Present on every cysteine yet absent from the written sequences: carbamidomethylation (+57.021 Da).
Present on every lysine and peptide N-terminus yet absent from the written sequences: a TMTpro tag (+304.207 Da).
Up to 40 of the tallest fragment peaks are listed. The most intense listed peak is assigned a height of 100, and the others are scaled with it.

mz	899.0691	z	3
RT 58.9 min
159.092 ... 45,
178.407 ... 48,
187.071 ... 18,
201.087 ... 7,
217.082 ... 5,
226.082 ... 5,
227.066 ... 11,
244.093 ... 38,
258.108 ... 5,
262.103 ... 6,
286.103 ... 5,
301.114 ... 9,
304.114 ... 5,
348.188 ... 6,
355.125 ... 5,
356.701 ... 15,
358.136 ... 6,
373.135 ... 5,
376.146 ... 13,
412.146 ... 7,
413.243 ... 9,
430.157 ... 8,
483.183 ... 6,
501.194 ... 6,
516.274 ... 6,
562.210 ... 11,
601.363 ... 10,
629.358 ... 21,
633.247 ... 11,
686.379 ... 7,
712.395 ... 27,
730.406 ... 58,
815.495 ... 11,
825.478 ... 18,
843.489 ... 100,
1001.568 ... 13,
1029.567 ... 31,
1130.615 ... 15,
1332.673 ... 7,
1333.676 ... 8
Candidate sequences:
1. D(-h2o)NLTLWTSDTQGDEAEAGEGGEN [85%]
Modified residues: dehydration on D1
Molecular formula: C105[13C]7H168N28[15N]2O47
Theoretical neutral mass: 2694.1854 Da
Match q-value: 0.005
Protein match: 14-3-3 protein zeta/delta (YWHAZ, P63104)
Species: Homo sapiens
Measured neutral mass: 2694.185 Da
Peak annotations:
mz,ion
843.489,b5
730.406,b4
159.092,imm. W
244.093,y2-H2O
1029.567,b6
712.395,b4-H2O
629.358,b3
825.478,b5-H2O
187.071,internal-GE
1130.615,b7
376.146,y4
1001.568,a6
633.247,y7
562.210,y6
815.495,a5
601.363,a3
301.114,y3-H2O
430.157,internal-QGDE
1333.676,b9 isotope
1332.673,b9
201.087,internal-EA
516.274,b2
358.136,y4-H2O
262.103,y2
304.114,internal-TSD
258.108,internal-EAG
373.135,internal-GDEA
286.103,internal-TSD-H2O
217.082,internal-DT

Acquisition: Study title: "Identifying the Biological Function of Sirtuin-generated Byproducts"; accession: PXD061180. Taxonomy: Homo sapiens. Digestion enzyme: trypsin. Measured on Orbitrap Fusion Lumos (HCD).